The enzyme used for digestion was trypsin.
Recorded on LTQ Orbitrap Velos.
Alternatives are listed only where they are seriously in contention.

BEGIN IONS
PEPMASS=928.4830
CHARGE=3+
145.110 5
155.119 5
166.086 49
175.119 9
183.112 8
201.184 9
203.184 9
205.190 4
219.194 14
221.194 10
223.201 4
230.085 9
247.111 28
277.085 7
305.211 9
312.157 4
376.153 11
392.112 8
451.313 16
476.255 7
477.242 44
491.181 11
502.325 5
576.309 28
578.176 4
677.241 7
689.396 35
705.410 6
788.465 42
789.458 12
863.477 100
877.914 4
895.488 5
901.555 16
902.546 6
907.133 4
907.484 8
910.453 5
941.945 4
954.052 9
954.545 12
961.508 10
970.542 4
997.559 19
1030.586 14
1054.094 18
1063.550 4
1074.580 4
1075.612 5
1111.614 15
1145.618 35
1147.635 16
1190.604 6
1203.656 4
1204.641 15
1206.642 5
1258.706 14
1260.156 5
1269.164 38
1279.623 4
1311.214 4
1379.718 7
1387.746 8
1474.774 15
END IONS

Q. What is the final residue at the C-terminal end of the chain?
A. Arginine, symbol R.

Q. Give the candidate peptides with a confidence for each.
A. VM(+15.99)EDADLSK(+304.21)SEIDEIVLVGGSTR
Conf.: confident, 99%
Alternatives: none

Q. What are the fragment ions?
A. 175.12 y(1) | 183.11 b(2)-64 | 247.11 b(2) | 277.09 internal M(+15.99)E | 305.21 tag ion | 312.16 b(3)-64 | 376.15 b(3) | 392.11 internal M(+15.99)ED | 477.24 y(5) | 491.18 b(4) | 576.31 y(6) | 677.24 b(6) | 689.40 y(7) | 788.47 y(8) | 901.56 y(9) | 941.95 b(14)^2 | 954.05 y(15)^2 | 997.56 y(16)^2 | 1030.59 y(10) | 1054.09 y(17)^2 | 1111.61 y(18)^2 | 1145.62 y(11) | 1204.64 y(20)^2 | 1258.71 y(12) | 1260.16 y(21)-18^2 | 1269.16 y(21)^2 | 1387.75 y(13) | 1474.77 y(14)

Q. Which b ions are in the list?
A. b2, b3, b4, b6 and b14.

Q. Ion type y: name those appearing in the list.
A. y1, y5, y6, y7, y8, y9, y10, y11, y12, y13, y14, y15, y16, y17, y18, y20 and y21.

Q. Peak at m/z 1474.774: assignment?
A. m/z 1474.774 is labelled y(14), which refers to the last 14 residues (SEIDEIVLVGGSTR), charge 1+.